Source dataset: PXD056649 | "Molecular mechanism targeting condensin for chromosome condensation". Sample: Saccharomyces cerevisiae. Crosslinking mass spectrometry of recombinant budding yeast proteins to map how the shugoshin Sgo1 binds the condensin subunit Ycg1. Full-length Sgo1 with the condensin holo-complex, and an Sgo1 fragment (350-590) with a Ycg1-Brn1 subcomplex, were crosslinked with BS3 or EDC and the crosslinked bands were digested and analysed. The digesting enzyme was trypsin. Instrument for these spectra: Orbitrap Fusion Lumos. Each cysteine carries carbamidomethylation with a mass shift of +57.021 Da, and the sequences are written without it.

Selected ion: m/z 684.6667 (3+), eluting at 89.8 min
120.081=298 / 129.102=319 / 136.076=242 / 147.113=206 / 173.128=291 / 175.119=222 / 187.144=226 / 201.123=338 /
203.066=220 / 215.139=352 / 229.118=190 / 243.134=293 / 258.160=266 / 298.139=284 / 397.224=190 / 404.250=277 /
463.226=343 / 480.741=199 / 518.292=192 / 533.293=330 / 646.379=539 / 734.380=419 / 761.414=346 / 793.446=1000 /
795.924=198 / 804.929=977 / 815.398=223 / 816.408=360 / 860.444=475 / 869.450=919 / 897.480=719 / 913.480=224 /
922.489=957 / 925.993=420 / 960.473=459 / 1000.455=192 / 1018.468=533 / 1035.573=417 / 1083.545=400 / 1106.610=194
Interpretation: SITLQGDVYDPEGTLSGGSR
P(correct): 90%
Modified residues: none
Theoretical neutral mass: 2050.9807 Da
Bonds covered: 5 of 19
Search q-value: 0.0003
Protein: Structural maintenance of chromosomes protein 2 (SMC2, P38989)
Location: 651-670
Taxon: Saccharomyces cerevisiae
Neutral mass: 2050.978 Da
Ions assigned:
120.081=298 (unassigned) / 129.102=319 (unassigned) / 136.076=242 (immonium Y) / 147.113=206 (unassigned) / 173.128=291 (a2) / 175.119=222 (y1) / 187.144=226 (unassigned) / 201.123=338 (b2) /
203.066=220 (unassigned) / 215.139=352 (unassigned) / 229.118=190 (unassigned) / 243.134=293 (unassigned) / 258.160=266 (unassigned) / 298.139=284 (unassigned) / 397.224=190 (unassigned) / 404.250=277 (unassigned) /
463.226=343 (y5) / 480.741=199 (y10^2) / 518.292=192 (unassigned) / 533.293=330 (unassigned) / 646.379=539 (unassigned) / 734.380=419 (y8) / 761.414=346 (unassigned) / 793.446=1000 (unassigned) /
795.924=198 (unassigned) / 804.929=977 (unassigned) / 815.398=223 (unassigned) / 816.408=360 (unassigned) / 860.444=475 (unassigned) / 869.450=919 (unassigned) / 897.480=719 (unassigned) / 913.480=224 (unassigned) /
922.489=957 (unassigned) / 925.993=420 (unassigned) / 960.473=459 (y10) / 1000.455=192 (unassigned) / 1018.468=533 (unassigned) / 1035.573=417 (unassigned) / 1083.545=400 (unassigned) / 1106.610=194 (unassigned)